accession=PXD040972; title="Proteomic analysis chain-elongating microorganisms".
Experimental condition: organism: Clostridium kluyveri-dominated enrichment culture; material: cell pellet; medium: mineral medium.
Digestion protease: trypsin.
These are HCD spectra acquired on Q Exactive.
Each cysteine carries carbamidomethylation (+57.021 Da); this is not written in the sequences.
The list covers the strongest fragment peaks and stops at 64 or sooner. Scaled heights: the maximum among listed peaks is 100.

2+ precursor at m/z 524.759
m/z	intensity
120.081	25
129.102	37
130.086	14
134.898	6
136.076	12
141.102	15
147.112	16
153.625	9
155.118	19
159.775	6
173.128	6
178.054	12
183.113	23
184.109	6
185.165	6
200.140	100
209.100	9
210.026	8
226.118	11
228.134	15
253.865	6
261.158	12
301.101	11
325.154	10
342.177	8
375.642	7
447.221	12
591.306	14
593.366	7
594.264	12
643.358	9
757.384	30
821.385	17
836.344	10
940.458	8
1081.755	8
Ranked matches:
#1 NINIM(+15.99)GENK, near certain
PTMs: oxidation on M5
Backbone bonds with an ion: 6 of 8
Precursor neutral mass: 1047.503 Da
Explained peaks:
129.102  y1-H2O
130.086  y1-NH3
147.112  y1
200.140  a2
228.134  b2
261.158  y2
325.154  b3-NH3
342.177  b3
447.221  y4
594.264  y5
757.384  y7-CH4SO
821.385  y7